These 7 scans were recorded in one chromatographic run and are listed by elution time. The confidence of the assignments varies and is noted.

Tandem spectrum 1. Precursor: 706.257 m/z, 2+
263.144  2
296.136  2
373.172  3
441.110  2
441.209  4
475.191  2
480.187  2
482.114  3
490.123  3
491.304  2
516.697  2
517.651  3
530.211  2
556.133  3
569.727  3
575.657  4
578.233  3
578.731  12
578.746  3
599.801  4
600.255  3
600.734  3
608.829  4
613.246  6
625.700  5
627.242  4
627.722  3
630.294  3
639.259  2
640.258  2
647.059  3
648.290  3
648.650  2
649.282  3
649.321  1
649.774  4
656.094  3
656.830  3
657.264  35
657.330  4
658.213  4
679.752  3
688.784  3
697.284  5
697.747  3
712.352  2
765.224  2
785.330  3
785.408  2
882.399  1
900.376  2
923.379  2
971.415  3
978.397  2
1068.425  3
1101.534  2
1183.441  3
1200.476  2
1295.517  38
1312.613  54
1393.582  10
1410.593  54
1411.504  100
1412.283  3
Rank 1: ASS(+79.97)DADHGAEEDK (confidence 85%)
PTMs: phosphorylation on S3
Formula: C51H79N16O29P
Share of listed intensity explained: 34%
Ions assigned: y3-H2O = 373.172, b4 = 441.110, y11-H3PO4^2+ = 578.233, y6 = 648.290, precursor-H3PO4^2+ = 657.264, precursor-NH3^2+ = 697.747, y8 = 900.376, y9 = 971.415, y10-H2O = 1068.425, precursor = 1411.504

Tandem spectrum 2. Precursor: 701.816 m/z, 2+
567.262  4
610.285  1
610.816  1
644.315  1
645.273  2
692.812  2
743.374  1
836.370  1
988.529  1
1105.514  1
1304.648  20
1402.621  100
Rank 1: LSSAGPRS(+79.97)PYC(+57.02)K (confidence 40%); alternatively LS(+79.97)SAGPRSPYC(+57.02)K (confidence 15%); alternatively LSS(+79.97)AGPRSPYC(+57.02)K (confidence 5%)
Ions assigned for the leading candidate: y4 = 567.262, y11^2+ = 645.273, precursor-H2O^2+ = 692.812, b8 = 836.370, precursor = 1402.621

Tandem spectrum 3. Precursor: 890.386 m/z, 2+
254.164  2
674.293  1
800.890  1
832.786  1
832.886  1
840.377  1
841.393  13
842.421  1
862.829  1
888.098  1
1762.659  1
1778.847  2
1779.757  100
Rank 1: RPS(+79.97)QDDVEAAPEETR (confidence 40%); alternatively RPSQDDVEAAPEET(+79.97)R (confidence 20%)
Ions assigned for the leading candidate: b2 = 254.164, precursor-H3PO4^2+ = 841.393, precursor = 1779.757

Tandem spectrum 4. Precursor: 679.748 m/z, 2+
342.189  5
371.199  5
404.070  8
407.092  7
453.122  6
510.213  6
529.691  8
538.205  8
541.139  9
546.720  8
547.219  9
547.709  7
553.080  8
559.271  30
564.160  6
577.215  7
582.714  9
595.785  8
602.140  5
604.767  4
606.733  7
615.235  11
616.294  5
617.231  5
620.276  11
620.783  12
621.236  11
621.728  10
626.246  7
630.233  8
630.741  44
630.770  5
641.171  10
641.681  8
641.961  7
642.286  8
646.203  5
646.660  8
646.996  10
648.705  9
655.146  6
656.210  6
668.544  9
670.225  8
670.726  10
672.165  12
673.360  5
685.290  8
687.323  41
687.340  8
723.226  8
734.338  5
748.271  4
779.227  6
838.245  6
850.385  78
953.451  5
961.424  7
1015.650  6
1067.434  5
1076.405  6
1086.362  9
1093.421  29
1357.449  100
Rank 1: RVDGMQYY(+79.97)C(+57.02)S (confidence 99%)
PTMs: phosphorylation on Y8 and carbamidomethylation on C9
Formula: C53H80N15O21PS2
Share of listed intensity explained: 30%
Ions assigned: b3 = 371.199, b8-H2O^2+ = 538.205, b8^2+ = 547.219, b5 = 559.271, precursor-H3PO4^2+ = 630.770, y4 = 672.165, b6 = 687.323, b7 = 850.385, b8-NH3 = 1076.405, b8 = 1093.421

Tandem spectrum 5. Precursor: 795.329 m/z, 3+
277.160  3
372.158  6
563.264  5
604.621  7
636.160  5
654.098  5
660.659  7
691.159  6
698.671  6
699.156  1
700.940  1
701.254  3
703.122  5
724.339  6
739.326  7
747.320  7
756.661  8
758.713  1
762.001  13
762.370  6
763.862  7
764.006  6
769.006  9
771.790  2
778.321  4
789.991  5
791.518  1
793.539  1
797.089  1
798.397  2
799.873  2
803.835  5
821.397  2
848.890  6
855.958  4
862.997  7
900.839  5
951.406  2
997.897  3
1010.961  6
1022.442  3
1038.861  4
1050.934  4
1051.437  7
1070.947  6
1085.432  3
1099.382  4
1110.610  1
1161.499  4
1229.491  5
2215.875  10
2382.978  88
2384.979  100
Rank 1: APDSTLRS(+79.97)PSS(+79.97)PIHEEDEEK (confidence 25%); alternatively APDS(+79.97)TLRSPSS(+79.97)PIHEEDEEK (confidence 10%); alternatively APDSTLRSPS(+79.97)S(+79.97)PIHEEDEEK (confidence 5%); alternatively APDSTLRS(+79.97)PS(+79.97)SPIHEEDEEK (confidence 5%)
Ions assigned for the leading candidate: y9^2+ = 563.264, y6 = 778.321, b14^2+ = 803.835, y17^2+ = 1050.934, y17^2+ iso1 = 1051.437, b11-H3PO4 = 1161.499, y18 = 2215.875

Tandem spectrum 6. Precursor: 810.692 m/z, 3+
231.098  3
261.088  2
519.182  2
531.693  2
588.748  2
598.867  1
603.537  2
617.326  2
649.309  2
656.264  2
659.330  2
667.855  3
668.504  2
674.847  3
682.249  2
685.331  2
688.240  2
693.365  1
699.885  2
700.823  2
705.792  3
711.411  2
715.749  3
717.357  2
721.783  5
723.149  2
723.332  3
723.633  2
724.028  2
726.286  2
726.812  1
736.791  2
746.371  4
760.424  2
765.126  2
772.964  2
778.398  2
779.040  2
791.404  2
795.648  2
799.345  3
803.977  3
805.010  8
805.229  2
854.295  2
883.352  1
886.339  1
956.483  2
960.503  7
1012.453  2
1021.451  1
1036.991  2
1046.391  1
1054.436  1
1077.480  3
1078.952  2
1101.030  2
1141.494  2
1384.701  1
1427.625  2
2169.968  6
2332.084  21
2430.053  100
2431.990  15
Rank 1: MEEES(+79.97)QSQGRDLTLEENQVK (confidence 55%); alternatively MEEESQS(+79.97)QGRDLTLEENQVK (confidence 30%)
Ions assigned for the leading candidate: b2 = 261.088, b4 = 519.182, y5 = 617.326, y6 = 746.371, precursor-NH3^3+ = 805.010, y8 = 960.503, y17-NH3^2+ = 1012.453, y19-H3PO4^2+ = 1101.030, y19-NH3^2+ = 1141.494, y12-NH3 = 1384.701, y18 = 2169.968, precursor = 2430.053

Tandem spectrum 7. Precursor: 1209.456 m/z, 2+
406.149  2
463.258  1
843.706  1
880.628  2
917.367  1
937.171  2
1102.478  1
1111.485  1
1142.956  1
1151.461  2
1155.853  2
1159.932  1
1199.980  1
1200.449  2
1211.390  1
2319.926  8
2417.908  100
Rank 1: RDDIEDGDS(+79.97)MISSATS(+79.97)DTGSAK (confidence 10%); alternatively RDDIEDGDS(+79.97)MISSAT(+79.97)SDTGSAK (confidence 10%); alternatively RDDIEDGDSMIS(+79.97)SATS(+79.97)DTGSAK (confidence 5%); alternatively RDDIEDGDSMIS(+79.97)SAT(+79.97)SDTGSAK (confidence 5%)
Ions assigned for the leading candidate: y5 = 463.258, y9 = 917.367, precursor-H2O^2+ = 1200.449, precursor = 2417.908

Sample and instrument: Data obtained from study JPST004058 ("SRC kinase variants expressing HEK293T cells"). Taxon: Homo sapiens. The sample: strain: HEK293T; material: cell lysate; extract: TiO2 phosphopeptide enrichment. enzyme=trypsin.